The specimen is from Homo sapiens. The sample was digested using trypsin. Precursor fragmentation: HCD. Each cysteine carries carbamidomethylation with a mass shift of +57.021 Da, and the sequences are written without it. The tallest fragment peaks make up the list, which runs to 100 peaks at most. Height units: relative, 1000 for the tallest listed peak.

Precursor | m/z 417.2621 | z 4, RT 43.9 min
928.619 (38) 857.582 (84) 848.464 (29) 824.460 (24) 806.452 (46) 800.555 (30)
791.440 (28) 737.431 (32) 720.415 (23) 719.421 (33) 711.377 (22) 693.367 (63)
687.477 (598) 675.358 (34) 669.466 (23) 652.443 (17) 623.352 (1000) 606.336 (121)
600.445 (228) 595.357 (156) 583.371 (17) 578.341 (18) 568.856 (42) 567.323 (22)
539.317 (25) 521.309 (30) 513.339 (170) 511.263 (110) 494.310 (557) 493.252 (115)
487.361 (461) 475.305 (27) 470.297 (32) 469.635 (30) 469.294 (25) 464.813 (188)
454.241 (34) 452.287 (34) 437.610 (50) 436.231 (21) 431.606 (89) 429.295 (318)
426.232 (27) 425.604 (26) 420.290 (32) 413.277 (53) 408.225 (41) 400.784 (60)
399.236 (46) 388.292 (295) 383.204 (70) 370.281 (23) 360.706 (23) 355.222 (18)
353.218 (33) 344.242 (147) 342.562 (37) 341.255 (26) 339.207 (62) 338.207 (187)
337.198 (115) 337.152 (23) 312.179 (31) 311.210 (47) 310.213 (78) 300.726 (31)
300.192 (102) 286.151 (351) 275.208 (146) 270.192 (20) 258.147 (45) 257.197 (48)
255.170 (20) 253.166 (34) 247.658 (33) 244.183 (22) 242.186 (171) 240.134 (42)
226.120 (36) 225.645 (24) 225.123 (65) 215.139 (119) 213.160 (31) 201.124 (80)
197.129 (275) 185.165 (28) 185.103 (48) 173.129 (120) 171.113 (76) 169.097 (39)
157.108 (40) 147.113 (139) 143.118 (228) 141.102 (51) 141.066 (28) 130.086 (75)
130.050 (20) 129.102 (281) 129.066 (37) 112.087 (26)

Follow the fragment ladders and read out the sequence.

Precursor neutral mass is 1665.019 Da (m/z 417.2621, charge state 4+).

y series, C-terminal residue first, counted from water plus a proton (19.018):
y1 147.113: +128.095 = K
y2 275.208: +128.095 = K
y3 388.292: +113.084 = L/I
y4 487.361: +99.069 = V
y5 600.445: +113.084 = L/I
y6 687.477: +87.032 = S
y7 800.555: +113.078 = L/I
y8 857.582: +57.027 = G
y9 928.619: +71.037 = A
How far from the last y ion to MH+? 737.41 = an unresolved gap

The steps fix <gap 737.41>AGLSLVLKK, where a mass stands for residues that they leave open. L is written for L/I.

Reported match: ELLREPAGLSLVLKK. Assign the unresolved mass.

737.41: ELLREP, 737.407 by calculation
Calculated mass 1665.019 Da; observed 1665.019 Da.

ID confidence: almost certain, 99%
Assigned peaks: imm. R-17 = 112.087, internal-AG = 129.066, y1-18 = 129.102, y1-17 = 130.086, internal-PA-28 = 141.102, internal-GL-28 = 143.118, y1 = 147.113, internal-PA = 169.097, internal-GL = 171.113, internal-LS-28 = 173.129, internal-LV-28 = 185.165, internal-LS = 201.124, internal-LV = 213.160, a2 = 215.139, b2-18 = 225.123, internal-PAG = 226.120, internal-GLS-18 = 240.134, internal-LK = 242.186, y4^2+ = 244.183, b4-18^2+ = 247.658, y2-18 = 257.197, internal-GLS = 258.147, internal-LR = 270.192, y2 = 275.208, internal-RE = 286.151, internal-SLV = 300.192, y5^2+ = 300.726, y9^3+ = 310.213, b5-18^2+ = 312.179, b3-18 = 338.207, internal-VLK = 341.255, y10^3+ = 342.562, y6^2+ = 344.242, b6-18^2+ = 360.706, y3-18 = 370.281, internal-REP = 383.204, y3 = 388.292, internal-LRE = 399.236, y7^2+ = 400.784, internal-LSLV = 413.277, y8-18^2+ = 420.290, internal-PAGLS = 426.232, y8^2+ = 429.295, y12^3+ = 437.610, internal-REPA = 454.241, y9^2+ = 464.813, y13^3+ = 475.305, y4 = 487.361, b4-18 = 494.310, y10^2+ = 513.339, internal-PAGLSL = 539.317, y11-18^2+ = 568.856, y5 = 600.445, b5-18 = 623.352, y6-18 = 669.466, y6 = 687.477, b7-18 = 791.440, y7 = 800.555, b8-18 = 848.464, y8 = 857.582, y9 = 928.619